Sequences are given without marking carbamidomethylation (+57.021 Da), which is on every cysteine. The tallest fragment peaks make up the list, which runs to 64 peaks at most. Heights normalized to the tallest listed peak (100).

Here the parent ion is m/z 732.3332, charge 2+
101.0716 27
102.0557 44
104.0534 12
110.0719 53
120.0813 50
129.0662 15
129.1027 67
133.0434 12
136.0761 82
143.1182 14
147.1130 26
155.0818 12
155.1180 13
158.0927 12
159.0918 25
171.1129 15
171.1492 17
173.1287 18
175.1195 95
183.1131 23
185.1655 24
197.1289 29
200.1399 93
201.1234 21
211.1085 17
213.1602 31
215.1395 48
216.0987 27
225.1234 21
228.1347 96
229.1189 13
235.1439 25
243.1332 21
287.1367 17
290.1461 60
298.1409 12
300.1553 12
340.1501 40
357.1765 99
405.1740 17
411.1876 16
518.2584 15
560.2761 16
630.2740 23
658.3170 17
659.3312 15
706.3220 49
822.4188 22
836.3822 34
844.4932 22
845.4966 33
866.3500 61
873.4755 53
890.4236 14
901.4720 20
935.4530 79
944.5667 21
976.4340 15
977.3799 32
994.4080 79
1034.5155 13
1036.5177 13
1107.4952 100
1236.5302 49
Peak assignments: {"immonium Q": 101.0716, "immonium E": 102.0557, "immonium M": 104.0534, "immonium C(cam)": 133.0434, "y1-NH3": 158.0927, "y1": 175.1195, "a2": 200.1399, "internal-ID-CO": 201.1234, "b2-NH3": 211.1085, "internal-LE-CO": 215.1395, "internal-LE-H2O": 225.1234, "b2": 228.1347, "internal-ID": 229.1189, "internal-LE": 243.1332, "y2": 290.1461, "b3-NH3": 340.1501, "b3": 357.1765, "y3": 405.1740, "y4": 518.2584, "y6": 706.3220, "y7": 866.3500, "y8-NH3": 977.3799, "y8": 994.4080, "y9": 1107.4952, "y10": 1236.5302}
Top candidate: NLEIQCGMIDDR
Conf.: 0.99
PTMs: only the fixed ones; Calculated mass: 1462.6544 Da; Precursor error: -1.8 ppm; Share of listed intensity explained: 52%; Species: Trypanosoma brucei; Residues the ladder does not order: N1-L2, G7-M8

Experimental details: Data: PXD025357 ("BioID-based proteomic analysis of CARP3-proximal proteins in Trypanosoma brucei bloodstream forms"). The sample comes from Trypanosoma brucei. The sample: material: cells; time: bloodstream form. For digestion, trypsin was used. The measurements were made on Q Exactive. Multiply charged fragments may be listed at their singly charged m/z, since the data were charge-deconvoluted.